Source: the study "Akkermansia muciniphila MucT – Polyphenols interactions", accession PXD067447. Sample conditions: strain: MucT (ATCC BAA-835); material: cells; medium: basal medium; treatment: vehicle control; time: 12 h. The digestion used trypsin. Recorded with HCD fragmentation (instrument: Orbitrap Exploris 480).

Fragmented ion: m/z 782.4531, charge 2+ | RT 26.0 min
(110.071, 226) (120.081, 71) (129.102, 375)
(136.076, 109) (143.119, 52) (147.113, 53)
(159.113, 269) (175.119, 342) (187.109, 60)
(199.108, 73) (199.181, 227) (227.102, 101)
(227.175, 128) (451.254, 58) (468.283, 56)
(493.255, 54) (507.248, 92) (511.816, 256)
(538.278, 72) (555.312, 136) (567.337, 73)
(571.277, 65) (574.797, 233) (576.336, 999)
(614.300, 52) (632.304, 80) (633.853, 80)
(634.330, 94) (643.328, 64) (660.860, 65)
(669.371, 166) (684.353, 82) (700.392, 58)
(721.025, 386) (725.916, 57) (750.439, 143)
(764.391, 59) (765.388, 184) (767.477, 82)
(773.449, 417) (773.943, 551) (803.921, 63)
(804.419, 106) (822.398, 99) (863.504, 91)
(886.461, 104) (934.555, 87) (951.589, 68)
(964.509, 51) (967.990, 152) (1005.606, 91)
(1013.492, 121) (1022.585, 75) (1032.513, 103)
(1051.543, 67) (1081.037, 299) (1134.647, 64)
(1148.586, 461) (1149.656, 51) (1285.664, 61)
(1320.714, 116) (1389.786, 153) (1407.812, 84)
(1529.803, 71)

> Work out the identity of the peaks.
y1 (175.119), y3 (468.283), y6 (767.477), y8 (951.589), y9++ (511.816), y10++ (576.336), y11++ (633.853), y12++ (669.371), y13++ (725.916), b2 (227.175), b7 (684.353), b13 (1389.786), y3-NH3 (451.254), y6-NH3 (750.439), y8-NH3 (934.555), y9-NH3 (1005.606), y10-NH3 (1134.647), y10-H2O++ (567.337), y12-NH3 (1320.714), y12-NH3++ (660.860), a2 (199.181), precursor-H2O++ (773.449), precursor-NH3++ (773.943), internal SV-CO (159.113), internal SV (187.109), imm(H) (110.071)

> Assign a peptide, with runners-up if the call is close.
LIADEAALSVIHRR
Assignment confidence: 99%
Other candidates: nothing close